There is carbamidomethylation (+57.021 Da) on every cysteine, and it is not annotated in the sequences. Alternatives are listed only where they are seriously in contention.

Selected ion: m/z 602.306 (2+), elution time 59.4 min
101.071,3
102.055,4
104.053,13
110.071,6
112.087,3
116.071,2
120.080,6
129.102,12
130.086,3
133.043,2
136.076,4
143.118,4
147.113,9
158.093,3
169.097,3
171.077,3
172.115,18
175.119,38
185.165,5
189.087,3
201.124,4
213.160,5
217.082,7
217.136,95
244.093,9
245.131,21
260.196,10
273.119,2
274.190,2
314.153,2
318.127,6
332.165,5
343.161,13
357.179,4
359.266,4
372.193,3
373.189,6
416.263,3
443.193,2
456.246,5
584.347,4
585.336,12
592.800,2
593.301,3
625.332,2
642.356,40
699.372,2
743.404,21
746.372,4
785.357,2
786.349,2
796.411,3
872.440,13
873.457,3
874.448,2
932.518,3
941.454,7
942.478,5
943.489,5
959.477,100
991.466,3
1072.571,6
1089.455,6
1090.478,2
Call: MISETPELQR
Posterior probability: 0.99
Other contenders: -
Mods: none
Formula: C50H86N14O18S
Matched intensity: 66%
Cleavages seen: 7 of 9
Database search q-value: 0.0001
Precursor neutral mass: 1202.597 Da
Residues whose order the peaks leave open: P6-E7, L8-Q9
Peak identities: 959.477 = y(8); 217.136 = a(2); 642.356 = y(5); 175.119 = y(1); 743.404 = y(6); 245.131 = b(2); 104.053 = imm M; 872.440 = y(7); 217.082 = internal SE; 1072.571 = y(9); 318.127 = internal SET; 332.165 = b(3); 201.124 = internal IS; 102.055 = imm E; 189.087 = internal SE-CO; 158.093 = y(1)-NH3; 112.087 = imm R-NH3; 416.263 = y(3); 593.301 = p-H2O++; 101.071 = imm Q; 625.332 = y(5)-NH3; 314.153 = b(3)-H2O; 443.193 = b(4)-H2O

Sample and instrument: Protein cleavage by trypsin. Measured on Orbitrap Exploris 480 (HCD).